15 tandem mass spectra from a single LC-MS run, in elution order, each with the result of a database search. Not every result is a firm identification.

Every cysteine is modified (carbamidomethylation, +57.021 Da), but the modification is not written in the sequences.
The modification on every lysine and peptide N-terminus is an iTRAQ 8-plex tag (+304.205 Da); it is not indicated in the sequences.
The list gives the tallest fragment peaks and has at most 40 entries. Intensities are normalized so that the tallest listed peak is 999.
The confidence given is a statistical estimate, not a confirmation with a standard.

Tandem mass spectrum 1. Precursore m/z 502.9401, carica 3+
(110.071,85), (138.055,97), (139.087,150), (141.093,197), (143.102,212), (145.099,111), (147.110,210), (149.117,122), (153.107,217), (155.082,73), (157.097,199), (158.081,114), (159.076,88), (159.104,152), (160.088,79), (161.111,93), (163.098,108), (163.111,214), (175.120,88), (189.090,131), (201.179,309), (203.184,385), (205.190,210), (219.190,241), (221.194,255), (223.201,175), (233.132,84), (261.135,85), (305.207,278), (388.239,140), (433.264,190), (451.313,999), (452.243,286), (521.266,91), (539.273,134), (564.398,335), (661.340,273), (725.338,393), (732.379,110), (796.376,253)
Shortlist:
#1 M(+15.99)SADAM(+15.99)LK (99%)
Assignments:
m/z 451.313: y1 +K
m/z 564.398: y2 +L
m/z 452.243: b1 +M(+15.99)
m/z 539.273: b2 +S
m/z 725.338: b4 +AD
m/z 796.376: b5 +A
m/z 521.266: b2-H2O
m/z 661.340: b4-CH4SO
m/z 732.379: b5-CH4SO
m/z 305.207: whole tag

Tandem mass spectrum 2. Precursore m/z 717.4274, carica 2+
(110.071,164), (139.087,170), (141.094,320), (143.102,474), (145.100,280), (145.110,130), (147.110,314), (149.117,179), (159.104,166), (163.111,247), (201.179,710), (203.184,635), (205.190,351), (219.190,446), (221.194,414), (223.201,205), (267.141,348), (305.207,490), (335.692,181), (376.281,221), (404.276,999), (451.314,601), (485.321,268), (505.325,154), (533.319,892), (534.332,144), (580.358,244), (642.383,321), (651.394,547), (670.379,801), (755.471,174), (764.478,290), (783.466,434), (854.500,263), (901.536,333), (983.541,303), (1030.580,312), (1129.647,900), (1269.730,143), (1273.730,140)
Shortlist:
#1 VEHLAEK (98%)
Assignments:
m/z 451.314: y1 +K
m/z 580.358: y2 +E
m/z 651.394: y3 +A
m/z 764.478: y4 +L
m/z 901.536: y5 +H
m/z 1030.580: y6 +E
m/z 404.276: b1 +V
m/z 533.319: b2 +E
m/z 670.379: b3 +H
m/z 783.466: b4 +L
m/z 854.500: b5 +A
m/z 983.541: b6 +E
m/z 376.281: a1
m/z 505.325: a2
m/z 642.383: a3
m/z 755.471: a4
m/z 110.071: imm(H)

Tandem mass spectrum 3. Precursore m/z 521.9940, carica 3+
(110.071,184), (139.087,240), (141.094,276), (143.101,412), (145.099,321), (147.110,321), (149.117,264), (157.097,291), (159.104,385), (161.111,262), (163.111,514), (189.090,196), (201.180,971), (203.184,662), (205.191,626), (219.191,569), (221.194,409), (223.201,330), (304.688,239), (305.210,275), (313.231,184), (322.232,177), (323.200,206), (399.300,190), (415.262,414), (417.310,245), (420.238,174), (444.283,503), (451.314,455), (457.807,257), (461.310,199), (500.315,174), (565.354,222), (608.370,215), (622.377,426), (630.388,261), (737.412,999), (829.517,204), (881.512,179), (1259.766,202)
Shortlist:
#1 RPITGLGGGK (99%)
Assignments:
m/z 451.314: y1 +K
m/z 565.354: y3 +GG
m/z 622.377: y4 +G
m/z 461.310: b1 +R
m/z 829.517: b5
m/z 415.262: b5++
m/z 500.315: b7++ +LG
m/z 305.210: whole tag

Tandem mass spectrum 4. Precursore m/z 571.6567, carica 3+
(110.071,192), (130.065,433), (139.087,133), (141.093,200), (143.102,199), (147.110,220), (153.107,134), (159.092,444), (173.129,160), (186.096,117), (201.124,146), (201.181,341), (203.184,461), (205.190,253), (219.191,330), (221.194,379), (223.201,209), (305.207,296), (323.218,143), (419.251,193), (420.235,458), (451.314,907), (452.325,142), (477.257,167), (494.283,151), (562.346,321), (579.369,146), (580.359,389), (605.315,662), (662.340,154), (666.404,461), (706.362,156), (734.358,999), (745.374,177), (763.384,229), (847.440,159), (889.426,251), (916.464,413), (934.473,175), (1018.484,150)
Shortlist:
#1 DGQELSLSQK (99%)
Assignments:
m/z 451.314: y1 +K
m/z 579.369: y2 +Q
m/z 666.404: y3 +S
m/z 420.235: b1 +D
m/z 477.257: b2 +G
m/z 605.315: b3 +Q
m/z 734.358: b4 +E
m/z 847.440: b5 +L
m/z 934.473: b6 +S
m/z 562.346: y2-NH3
m/z 916.464: b6-H2O
m/z 706.362: a4
m/z 173.129: int(LS-CO)
m/z 201.124: int(LS)

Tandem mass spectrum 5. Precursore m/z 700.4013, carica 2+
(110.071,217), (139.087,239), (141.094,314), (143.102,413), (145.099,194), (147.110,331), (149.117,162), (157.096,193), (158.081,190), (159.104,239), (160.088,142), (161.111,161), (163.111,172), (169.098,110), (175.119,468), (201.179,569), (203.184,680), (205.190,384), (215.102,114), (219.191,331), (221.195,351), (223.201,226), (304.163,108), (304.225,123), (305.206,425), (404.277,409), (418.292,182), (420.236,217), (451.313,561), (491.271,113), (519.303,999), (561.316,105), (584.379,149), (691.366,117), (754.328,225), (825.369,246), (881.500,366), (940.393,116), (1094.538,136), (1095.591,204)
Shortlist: unassigned

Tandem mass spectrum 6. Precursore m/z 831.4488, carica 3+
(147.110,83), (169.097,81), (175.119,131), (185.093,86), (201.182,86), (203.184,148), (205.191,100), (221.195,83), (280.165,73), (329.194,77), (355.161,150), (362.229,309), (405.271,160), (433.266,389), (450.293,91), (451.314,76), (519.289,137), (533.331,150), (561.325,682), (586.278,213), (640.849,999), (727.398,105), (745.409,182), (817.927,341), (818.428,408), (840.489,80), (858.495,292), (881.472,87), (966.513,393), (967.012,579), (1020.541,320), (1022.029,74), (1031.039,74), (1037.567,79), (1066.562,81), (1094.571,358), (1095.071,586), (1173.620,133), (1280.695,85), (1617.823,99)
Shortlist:
#1 GAQPSIPAADGSVPVVRPCPGR (90%)
Assignments:
m/z 175.119: y1 +R
m/z 329.194: y3 +PG
m/z 586.278: y5 +PC
m/z 1037.567: y9
m/z 519.289: y9++
m/z 1280.695: y12 +GSV
m/z 640.849: y12++
m/z 817.927: y16++
m/z 966.513: y19++ +PSI
m/z 362.229: b1 +G
m/z 433.266: b2 +A
m/z 561.325: b3 +Q
m/z 745.409: b5 +PS
m/z 858.495: b6 +I
m/z 1020.541: y9-NH3
m/z 1617.823: y16-NH3
m/z 1022.029: y20-NH3++
m/z 727.398: b5-H2O
m/z 840.489: b6-H2O
m/z 405.271: a2
m/z 533.331: a3
m/z 169.097: int(PA)
m/z 185.093: int(PS)
m/z 355.161: int(PAAD)
m/z 818.428: y16++ 13C
m/z 967.012: y19++ 13C

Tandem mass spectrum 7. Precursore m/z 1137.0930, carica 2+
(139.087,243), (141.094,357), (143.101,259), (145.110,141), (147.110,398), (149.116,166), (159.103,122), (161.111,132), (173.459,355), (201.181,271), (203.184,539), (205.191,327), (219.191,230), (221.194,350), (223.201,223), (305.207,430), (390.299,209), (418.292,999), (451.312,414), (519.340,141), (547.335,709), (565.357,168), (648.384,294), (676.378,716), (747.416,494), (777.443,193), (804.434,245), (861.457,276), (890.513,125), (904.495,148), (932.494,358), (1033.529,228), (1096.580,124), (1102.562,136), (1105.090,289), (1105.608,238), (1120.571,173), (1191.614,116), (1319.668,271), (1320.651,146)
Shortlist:
#1 LEEAGGATSAQIEM(+15.99)NK (99%)
Assignments:
m/z 451.312: y1 +K
m/z 565.357: y2 +N
m/z 418.292: b1 +L
m/z 547.335: b2 +E
m/z 676.378: b3 +E
m/z 747.416: b4 +A
m/z 804.434: b5 +G
m/z 861.457: b6 +G
m/z 932.494: b7 +A
m/z 1120.571: b9 +TS
m/z 1191.614: b10 +A
m/z 1319.668: b11 +Q
m/z 890.513: y5-CH4SO
m/z 1102.562: b9-H2O
m/z 390.299: a1
m/z 519.340: a2
m/z 648.384: a3
m/z 904.495: a7
m/z 1105.090: precursor-CH4SO++

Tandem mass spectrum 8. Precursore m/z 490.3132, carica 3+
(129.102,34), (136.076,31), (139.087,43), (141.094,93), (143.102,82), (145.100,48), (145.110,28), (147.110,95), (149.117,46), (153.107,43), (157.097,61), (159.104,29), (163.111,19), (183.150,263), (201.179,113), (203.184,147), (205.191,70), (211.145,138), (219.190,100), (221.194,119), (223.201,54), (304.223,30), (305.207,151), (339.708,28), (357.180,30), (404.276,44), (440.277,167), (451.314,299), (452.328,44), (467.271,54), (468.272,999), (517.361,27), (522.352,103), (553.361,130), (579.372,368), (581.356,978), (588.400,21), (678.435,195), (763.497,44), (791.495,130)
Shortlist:
#1 YIPIVGAK (99%)
Assignments:
m/z 451.314: y1 +K
m/z 522.352: y2 +A
m/z 579.372: y3 +G
m/z 678.435: y4 +V
m/z 468.272: b1 +Y
m/z 581.356: b2 +I
m/z 791.495: b4 +PI
m/z 440.277: a1
m/z 553.361: a2
m/z 763.497: a4
m/z 129.102: int(VG-CO)
m/z 157.097: int(VG)
m/z 183.150: int(IP-CO)
m/z 211.145: int(IP)
m/z 136.076: imm(Y)

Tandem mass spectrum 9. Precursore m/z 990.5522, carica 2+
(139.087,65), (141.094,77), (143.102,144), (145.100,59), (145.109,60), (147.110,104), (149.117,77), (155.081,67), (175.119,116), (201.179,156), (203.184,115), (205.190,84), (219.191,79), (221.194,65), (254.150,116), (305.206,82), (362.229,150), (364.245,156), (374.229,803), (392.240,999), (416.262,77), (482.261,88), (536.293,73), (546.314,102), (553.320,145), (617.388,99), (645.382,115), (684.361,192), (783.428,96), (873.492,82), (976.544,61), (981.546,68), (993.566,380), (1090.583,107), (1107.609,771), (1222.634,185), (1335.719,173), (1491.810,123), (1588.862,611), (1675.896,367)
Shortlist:
#1 SPGVIDNPLVMHQLR (99%)
Assignments:
m/z 175.119: y1 +R
m/z 416.262: y3 +QL
m/z 553.320: y4 +H
m/z 684.361: y5 +M
m/z 783.428: y6 +V
m/z 993.566: y8 +PL
m/z 1107.609: y9 +N
m/z 1222.634: y10 +D
m/z 1335.719: y11 +I
m/z 1491.810: y13 +GV
m/z 1588.862: y14 +P
m/z 392.240: b1 +S
m/z 546.314: b3 +PG
m/z 645.382: b4 +V
m/z 873.492: b6 +ID
m/z 536.293: y4-NH3
m/z 976.544: y8-NH3
m/z 1090.583: y9-NH3
m/z 364.245: a1
m/z 617.388: a4
m/z 981.546: precursor-H2O++
m/z 155.081: int(PG)
m/z 254.150: int(PGV)
m/z 482.261: int(PGVID)

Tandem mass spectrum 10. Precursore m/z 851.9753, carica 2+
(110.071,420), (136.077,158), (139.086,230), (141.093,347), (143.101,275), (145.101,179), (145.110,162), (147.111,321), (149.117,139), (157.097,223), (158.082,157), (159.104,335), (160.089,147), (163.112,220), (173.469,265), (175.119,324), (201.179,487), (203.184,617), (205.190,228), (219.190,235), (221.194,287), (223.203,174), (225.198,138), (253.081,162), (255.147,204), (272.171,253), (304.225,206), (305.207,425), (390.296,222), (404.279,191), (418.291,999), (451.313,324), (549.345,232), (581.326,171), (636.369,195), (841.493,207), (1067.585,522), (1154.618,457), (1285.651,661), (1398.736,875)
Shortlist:
#1 LMSPENTLLQPR (99%)
Assignments:
m/z 175.119: y1 +R
m/z 272.171: y2 +P
m/z 841.493: y7
m/z 1067.585: y9 +PE
m/z 1154.618: y10 +S
m/z 1285.651: y11 +M
m/z 418.291: b1 +L
m/z 549.345: b2 +M
m/z 636.369: b3 +S
m/z 255.147: y2-NH3

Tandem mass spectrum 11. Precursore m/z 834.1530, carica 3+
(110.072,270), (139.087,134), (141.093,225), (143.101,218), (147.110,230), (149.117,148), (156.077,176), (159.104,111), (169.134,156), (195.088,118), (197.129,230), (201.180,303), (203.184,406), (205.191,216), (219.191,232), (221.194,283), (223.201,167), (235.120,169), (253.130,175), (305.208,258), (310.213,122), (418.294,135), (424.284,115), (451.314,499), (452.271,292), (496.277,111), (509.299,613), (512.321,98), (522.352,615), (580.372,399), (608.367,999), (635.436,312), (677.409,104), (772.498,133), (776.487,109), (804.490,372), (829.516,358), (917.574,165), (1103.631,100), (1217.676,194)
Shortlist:
#1 FGVPVIADGGIQNVGHIAK (99%)
Assignments:
m/z 451.314: y1 +K
m/z 522.352: y2 +A
m/z 635.436: y3 +I
m/z 772.498: y4 +H
m/z 829.516: y5 +G
m/z 509.299: b2 +FG
m/z 608.367: b3 +V
m/z 804.490: b5 +PV
m/z 917.574: b6 +I
m/z 1103.631: b8 +AD
m/z 1217.676: b10 +GG
m/z 424.284: a1
m/z 580.372: a3
m/z 169.134: int(VP-CO)
m/z 195.088: int(GH)
m/z 197.129: int(VP)
m/z 310.213: int(PVI)
m/z 496.277: int(PVIAD)
m/z 110.072: imm(H)

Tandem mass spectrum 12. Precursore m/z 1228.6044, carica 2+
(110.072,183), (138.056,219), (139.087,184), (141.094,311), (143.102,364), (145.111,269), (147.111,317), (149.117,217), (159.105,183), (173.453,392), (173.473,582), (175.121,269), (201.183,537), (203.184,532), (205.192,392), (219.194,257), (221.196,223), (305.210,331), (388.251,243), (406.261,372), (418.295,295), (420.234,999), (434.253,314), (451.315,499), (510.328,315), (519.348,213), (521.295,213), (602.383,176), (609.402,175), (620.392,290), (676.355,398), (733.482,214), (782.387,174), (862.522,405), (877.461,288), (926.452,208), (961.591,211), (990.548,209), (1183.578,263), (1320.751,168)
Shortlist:
#1 DAGQYSAYISNTVGAAYSSAR (85%)
Assignments:
m/z 175.121: y1 +R
m/z 782.387: y8
m/z 1183.578: y12
m/z 420.234: b1 +D
m/z 676.355: b4 +AGQ
m/z 926.452: b6 +YS

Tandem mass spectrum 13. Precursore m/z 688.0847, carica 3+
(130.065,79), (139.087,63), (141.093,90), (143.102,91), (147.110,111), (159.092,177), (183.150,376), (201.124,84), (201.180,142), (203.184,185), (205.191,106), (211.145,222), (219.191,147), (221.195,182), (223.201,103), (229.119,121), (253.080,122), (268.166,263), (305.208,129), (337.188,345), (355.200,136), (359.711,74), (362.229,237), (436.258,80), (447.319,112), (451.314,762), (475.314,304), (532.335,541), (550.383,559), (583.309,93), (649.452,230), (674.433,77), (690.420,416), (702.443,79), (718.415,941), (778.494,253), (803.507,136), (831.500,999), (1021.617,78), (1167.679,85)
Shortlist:
#1 GIGWIPLGSVEVVK (99%)
Assignments:
m/z 451.314: y1 +K
m/z 550.383: y2 +V
m/z 649.452: y3 +V
m/z 778.494: y4 +E
m/z 1021.617: y7 +GSV
m/z 362.229: b1 +G
m/z 475.314: b2 +I
m/z 532.335: b3 +G
m/z 718.415: b4 +W
m/z 831.500: b5 +I
m/z 1167.679: b9-H2O
m/z 447.319: a2
m/z 690.420: a4
m/z 803.507: a5
m/z 183.150: int(IP-CO)
m/z 201.124: int(VE-CO)
m/z 211.145: int(IP)
m/z 229.119: int(VE)
m/z 268.166: int(PLG)
m/z 583.309: int(PLGSVE)
m/z 159.092: imm(W)

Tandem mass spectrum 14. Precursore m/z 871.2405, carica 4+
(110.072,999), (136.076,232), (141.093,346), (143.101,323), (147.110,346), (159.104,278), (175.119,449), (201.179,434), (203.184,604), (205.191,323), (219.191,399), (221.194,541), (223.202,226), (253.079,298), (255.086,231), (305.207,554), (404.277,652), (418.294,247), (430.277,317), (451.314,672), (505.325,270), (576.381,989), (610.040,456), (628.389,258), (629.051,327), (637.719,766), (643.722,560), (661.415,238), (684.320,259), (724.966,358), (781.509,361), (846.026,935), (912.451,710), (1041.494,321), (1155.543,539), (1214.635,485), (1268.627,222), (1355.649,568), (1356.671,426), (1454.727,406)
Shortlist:
#1 VTTLKPTVLEHTVVSLNEGEQYLFR (99%)
Assignments:
m/z 175.119: y1 +R
m/z 912.451: y7
m/z 1041.494: y8 +E
m/z 1155.543: y9 +N
m/z 1268.627: y10 +L
m/z 1355.649: y11 +S
m/z 1454.727: y12 +V
m/z 404.277: b1 +V
m/z 505.325: b2 +T
m/z 576.381: b5++ +TLK
m/z 724.966: b8++ +PTV
m/z 781.509: b9++ +L
m/z 846.026: b10++ +E
m/z 610.040: b11+++ +H
m/z 643.722: b12+++ +T
m/z 110.072: imm(H)
m/z 136.076: imm(Y)

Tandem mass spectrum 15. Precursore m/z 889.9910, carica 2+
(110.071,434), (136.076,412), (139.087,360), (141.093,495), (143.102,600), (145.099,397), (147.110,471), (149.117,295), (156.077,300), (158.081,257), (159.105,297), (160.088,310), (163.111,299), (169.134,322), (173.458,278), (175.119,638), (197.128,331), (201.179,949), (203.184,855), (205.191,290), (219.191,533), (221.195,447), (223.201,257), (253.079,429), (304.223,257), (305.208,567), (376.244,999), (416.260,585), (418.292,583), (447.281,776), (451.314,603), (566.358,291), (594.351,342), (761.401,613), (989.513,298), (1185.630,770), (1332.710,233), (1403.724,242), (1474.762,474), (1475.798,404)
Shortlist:
#1 AAFPVLDMVDLQR (99%)
Assignments:
m/z 175.119: y1 +R
m/z 416.260: y3 +LQ
m/z 761.401: y6 +MVD
m/z 989.513: y8 +LD
m/z 1185.630: y10 +PV
m/z 1332.710: y11 +F
m/z 1403.724: y12 +A
m/z 376.244: b1 +A
m/z 447.281: b2 +A
m/z 594.351: b3 +F
m/z 566.358: a3

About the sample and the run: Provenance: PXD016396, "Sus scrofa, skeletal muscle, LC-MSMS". Organism(s): Sus scrofa domesticus. Conditions of this sample: run type: fraction series; strain: Duroc x Landrace x Large White crossbred; material: longissimus dorsi skeletal muscle; multiplexed diets: control (1.31% lysine), lysine deficiency (0.83% lysine), lysine rescue, pooled reference; fraction: 8. Proteins were digested with trypsin. Fragmentation by HCD; spectra measured on Orbitrap Fusion.